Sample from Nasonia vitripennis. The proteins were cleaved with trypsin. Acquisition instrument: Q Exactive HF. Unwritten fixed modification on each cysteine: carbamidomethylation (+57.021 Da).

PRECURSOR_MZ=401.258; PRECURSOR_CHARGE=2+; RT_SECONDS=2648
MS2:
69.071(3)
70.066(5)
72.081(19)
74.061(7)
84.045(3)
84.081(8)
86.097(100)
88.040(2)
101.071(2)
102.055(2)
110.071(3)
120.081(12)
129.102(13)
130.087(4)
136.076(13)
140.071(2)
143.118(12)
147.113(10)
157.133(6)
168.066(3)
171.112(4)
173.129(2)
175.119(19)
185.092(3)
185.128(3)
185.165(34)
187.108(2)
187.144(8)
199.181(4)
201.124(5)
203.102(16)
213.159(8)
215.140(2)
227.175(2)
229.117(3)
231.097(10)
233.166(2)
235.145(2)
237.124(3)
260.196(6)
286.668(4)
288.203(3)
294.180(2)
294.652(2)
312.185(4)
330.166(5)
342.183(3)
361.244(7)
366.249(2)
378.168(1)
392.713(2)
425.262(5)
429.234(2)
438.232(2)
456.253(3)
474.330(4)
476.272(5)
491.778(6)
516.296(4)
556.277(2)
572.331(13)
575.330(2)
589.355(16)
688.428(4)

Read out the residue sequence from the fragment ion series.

The precursor sits at m/z 401.258 with charge 2+, so the neutral mass is 800.501 Da.

With water plus a proton (19.018) as the starting point, the y ladder from the C-terminus reads:
y1 147.113: +128.095 = K
y2 260.196: +113.083 = L/I
y3 361.244: +101.048 = T
y4 476.272: +115.028 = D
y5 589.355: +113.083 = L/I
y6 688.428: +99.073 = V
Interval from the last y ion to the full peptide (MH+): 113.08 = L/I

Peptide matched to the spectrum: IVIDTLK, computed mass 800.501 Da. Note that the steps do not separate L from I.

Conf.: very likely, 95%
Marked peaks:
- 72.081: Imm-V
- 74.061: Imm-T
- 84.081: Imm-K-17
- 86.097: Imm-L/I
- 88.040: Imm-D
- 129.102: y1-18
- 130.087: y1-17
- 147.113: y1
- 185.165: a2
- 187.144: internal-TL-28
- 201.124: internal-ID-28
- 213.159: b2
- 215.140: internal-TL
- 229.117: internal-ID
- 260.196: y2
- 286.668: y5-17^2
- 330.166: internal-IDT
- 361.244: y3
- 429.234: internal-VIDT
- 476.272: y4
- 572.331: y5-17
- 589.355: y5
- 688.428: y6